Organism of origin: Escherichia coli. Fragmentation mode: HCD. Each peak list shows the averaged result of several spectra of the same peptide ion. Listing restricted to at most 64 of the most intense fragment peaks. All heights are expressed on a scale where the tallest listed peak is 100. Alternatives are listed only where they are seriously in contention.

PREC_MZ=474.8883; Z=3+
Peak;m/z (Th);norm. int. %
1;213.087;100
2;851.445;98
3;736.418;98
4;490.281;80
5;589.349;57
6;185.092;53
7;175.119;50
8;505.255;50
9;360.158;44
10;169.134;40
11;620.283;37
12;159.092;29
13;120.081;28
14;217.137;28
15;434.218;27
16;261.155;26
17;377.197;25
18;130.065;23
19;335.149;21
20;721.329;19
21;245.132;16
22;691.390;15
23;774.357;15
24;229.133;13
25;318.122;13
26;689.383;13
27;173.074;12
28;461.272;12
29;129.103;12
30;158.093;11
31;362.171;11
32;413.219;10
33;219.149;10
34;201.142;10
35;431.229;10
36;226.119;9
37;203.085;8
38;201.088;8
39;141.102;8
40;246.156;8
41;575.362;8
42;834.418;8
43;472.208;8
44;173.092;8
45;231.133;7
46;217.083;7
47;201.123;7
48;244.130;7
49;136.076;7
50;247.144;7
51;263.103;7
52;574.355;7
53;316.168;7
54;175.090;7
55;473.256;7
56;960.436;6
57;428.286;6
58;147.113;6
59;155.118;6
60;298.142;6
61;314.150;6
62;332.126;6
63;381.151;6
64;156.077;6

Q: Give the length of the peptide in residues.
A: Residues: 12.

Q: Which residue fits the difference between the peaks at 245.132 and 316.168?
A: The gap equals 71.036 and corresponds to alanine (A), which has a residue mass of 71.037.

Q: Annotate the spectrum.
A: y1 175.119; y2 335.149; y3 434.218; y4 505.255; y5 620.283; y6 721.329; b2 245.132; b3 316.168; y1-17 158.093; y2-17 318.122; y7-18 774.357; y8-18 960.436; a2 217.137; internal MAE 332.126; Imm-W 159.092

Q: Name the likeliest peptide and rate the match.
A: {"LMAEWATDAVC[+57.0215]R": 0.99}

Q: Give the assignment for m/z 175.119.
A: At m/z 175.119: y1, corresponding to the last residue (R), charge 1+.

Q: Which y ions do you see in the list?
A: y1, y2, y3, y4, y5 and y6.

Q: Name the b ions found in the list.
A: b2 and b3.

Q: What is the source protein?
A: Anaerobic glycerol-3-phosphate dehydrogenase subunit A (glpA, P0A9C0), residues 360 to 371.